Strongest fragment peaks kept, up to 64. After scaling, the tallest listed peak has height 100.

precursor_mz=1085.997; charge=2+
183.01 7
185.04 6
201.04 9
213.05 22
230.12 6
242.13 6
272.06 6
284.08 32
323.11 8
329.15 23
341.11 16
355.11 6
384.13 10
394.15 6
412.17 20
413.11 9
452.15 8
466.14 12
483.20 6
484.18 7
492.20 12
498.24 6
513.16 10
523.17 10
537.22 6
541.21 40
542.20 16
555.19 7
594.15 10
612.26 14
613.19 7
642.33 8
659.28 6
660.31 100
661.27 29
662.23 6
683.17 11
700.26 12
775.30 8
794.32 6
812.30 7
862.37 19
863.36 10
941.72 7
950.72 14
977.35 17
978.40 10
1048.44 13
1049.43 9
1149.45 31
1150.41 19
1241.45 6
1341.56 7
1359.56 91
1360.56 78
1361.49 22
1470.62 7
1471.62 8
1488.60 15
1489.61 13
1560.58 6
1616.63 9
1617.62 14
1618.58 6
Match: EAAPDAGAEPITADSDPAYSSK[+8.0142] - near certain, 99%
Monoisotopic mass: 2169.9793 Da | Protein: Cell cycle and apoptosis regulator protein 2 (CCAR2, Q8N163) | Location: 288-309 | Residues whose order the peaks leave open: E1-A2, P4-D5, P10-I11, P17-A18, S21-K22
Matched peaks: 242.13 is y2 | 329.15 is y3 | 492.20 is y4 | 660.31 is y6 | 775.30 is y7 | 862.37 is y8 | 977.35 is y9 | 1048.44 is y10 | 1149.45 is y11 | 1359.56 is y13 | 1488.60 is y14 | 1616.63 is y16 | 950.72 is y19++ | 201.04 is b2 | 272.06 is b3 | 484.18 is b5 | 555.19 is b6 | 612.26 is b7 | 683.17 is b8 | 812.30 is b9 | 642.33 is y6-H2O | 1341.56 is y13-H2O | 1470.62 is y14-H2O | 1471.62 is y14-NH3 | 183.01 is b2-H2O | 466.14 is b5-H2O | 537.22 is b6-H2O | 594.15 is b7-H2O | 794.32 is b9-H2O | 341.11 is a4 | 613.19 is b7 isotope | 661.27 is y6 isotope | 863.36 is y8 isotope | 978.40 is y9 isotope | 1049.43 is y10 isotope | 1150.41 is y11 isotope | 1360.56 is y13 isotope | 1489.61 is y14 isotope

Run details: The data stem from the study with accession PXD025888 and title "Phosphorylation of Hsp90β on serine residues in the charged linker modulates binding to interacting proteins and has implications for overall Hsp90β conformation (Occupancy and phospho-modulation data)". In terms of species, the sample is from Homo sapiens. Data acquired on Orbitrap Fusion. Fragments were measured at unit resolution, so match them within 0.5 m/z.